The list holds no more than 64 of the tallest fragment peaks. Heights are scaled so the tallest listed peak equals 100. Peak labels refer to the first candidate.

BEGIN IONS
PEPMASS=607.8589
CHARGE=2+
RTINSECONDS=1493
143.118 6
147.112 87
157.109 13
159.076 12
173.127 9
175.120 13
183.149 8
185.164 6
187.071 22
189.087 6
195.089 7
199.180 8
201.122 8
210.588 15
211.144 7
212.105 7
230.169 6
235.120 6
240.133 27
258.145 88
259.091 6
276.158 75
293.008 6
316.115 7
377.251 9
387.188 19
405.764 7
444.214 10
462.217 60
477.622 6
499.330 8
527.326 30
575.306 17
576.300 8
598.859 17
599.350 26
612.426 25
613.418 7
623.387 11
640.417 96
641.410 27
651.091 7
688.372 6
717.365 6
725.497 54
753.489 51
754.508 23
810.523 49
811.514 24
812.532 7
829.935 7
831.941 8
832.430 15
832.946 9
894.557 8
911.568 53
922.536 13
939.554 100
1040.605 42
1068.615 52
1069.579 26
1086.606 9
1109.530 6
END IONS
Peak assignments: 147.112 (y1), 159.076 (internal-SA), 187.071 (internal-GE), 258.145 (y2-H2O), 259.091 (internal-EE), 276.158 (y2), 316.115 (internal-GEE), 377.251 (b7++), 387.188 (y3-H2O), 405.764 (b8++), 444.214 (y4-H2O), 462.217 (y4), 527.326 (b5), 575.306 (y5), 598.859 (precursor-H2O++), 599.350 (precursor-NH3++), 623.387 (b6-NH3), 640.417 (b6), 753.489 (b7), 810.523 (b8), 911.568 (a9), 922.536 (b9-NH3), 939.554 (b9), 1040.605 (y10-H2O), 1068.615 (b10)
Peptide matches:
1. RLVSALIGEEK | 99%
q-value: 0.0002
Protein match: A-kinase anchor protein 4 (AKAP4, Q5JQC9)
Residues: 429-439
Taxon: Homo sapiens
Order taken from the database: R1-A5

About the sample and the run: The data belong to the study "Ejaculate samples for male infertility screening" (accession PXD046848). Material from Homo sapiens was analysed. Sample conditions: material: seminal plasma; clinical group: healthy normozoospermic fertile. enzyme=trypsin. These spectra were measured on Q Exactive HF.